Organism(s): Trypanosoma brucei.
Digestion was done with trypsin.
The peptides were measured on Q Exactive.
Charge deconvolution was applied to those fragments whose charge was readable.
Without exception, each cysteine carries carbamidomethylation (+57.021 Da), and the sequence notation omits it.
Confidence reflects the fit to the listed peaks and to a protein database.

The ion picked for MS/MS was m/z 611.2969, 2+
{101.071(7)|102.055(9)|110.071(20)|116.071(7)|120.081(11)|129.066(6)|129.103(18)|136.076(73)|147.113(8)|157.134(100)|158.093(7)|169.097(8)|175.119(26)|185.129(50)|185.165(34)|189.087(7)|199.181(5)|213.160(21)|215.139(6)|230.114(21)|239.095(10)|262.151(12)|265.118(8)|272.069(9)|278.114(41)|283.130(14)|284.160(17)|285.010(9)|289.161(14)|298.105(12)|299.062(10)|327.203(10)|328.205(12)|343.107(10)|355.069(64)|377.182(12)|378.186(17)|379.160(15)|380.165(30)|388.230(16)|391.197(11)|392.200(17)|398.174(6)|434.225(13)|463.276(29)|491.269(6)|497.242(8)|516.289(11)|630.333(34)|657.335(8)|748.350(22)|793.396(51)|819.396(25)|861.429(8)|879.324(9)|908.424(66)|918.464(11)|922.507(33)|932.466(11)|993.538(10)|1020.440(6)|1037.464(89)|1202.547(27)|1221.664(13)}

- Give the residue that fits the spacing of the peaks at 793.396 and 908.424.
  Delta = 115.028; match: aspartate (D) (residue mass 115.027).

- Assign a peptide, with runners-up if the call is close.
  ALEDYNQVNR
Match probability: 99%

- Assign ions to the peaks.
  Q immonium	101.071
E immonium	102.055
Y immonium	136.076
a2	157.134
y1-NH3	158.093
y1	175.119
b2	185.129
internal YN	278.114
y2	289.161
y3	388.230
y4	516.289
y5	630.333
y6	793.396
y7	908.424
y8-NH3	1020.440
y8	1037.464

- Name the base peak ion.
  Assignment for m/z 157.134: a2, i.e. the first 2 residues (AL), charge 1+, minus CO.

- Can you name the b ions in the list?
  b2.

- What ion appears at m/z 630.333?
  What appears at m/z 630.333 is y5, namely the last 5 residues (NQVNR), charge 1+.